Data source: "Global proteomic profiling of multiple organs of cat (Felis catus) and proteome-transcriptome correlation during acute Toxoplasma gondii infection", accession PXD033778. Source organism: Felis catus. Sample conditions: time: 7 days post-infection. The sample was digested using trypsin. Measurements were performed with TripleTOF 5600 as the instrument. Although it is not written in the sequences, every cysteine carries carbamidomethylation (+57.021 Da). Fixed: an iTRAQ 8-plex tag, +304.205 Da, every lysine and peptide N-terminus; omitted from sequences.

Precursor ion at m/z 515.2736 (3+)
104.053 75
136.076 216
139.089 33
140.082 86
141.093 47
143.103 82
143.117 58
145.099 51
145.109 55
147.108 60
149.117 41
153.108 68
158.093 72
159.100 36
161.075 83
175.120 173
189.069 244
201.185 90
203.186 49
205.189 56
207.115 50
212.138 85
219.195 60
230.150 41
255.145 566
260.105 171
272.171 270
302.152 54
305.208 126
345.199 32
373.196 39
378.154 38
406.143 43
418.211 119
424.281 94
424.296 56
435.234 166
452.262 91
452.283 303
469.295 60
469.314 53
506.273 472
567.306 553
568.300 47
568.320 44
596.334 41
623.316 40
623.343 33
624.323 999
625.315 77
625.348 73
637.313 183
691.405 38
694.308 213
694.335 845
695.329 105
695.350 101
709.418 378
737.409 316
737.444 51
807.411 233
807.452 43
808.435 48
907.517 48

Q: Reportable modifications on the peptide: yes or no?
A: Modifications to report: none.

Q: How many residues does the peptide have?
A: Residue count: 11.

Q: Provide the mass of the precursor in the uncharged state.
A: The neutral mass is 1542.799 Da, from (m/z − 1.00728) × 3.

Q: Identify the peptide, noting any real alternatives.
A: FDGILGMAYPR 0.99

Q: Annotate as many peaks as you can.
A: y_1+ (175.120), y_2+ (272.171), y_3+ (435.234), y_4+ (506.273), y_5+ (637.313), y_6+ (694.335), y_7+ (807.411), b_1+ (452.283), b_2+ (567.306), b_3+ (624.323), b_4+ (737.409), b_6+ (907.517), y_1-NH3+ (158.093), y_2-NH3+ (255.145), y_3-NH3+ (418.211), a_1+ (424.281), a_3+ (596.334), a_4+ (709.418), internal-GM-CO (161.075), internal-GM (189.069), internal-GMA (260.105), internal-LGM (302.152), immonium M (104.053), immonium Y (136.076)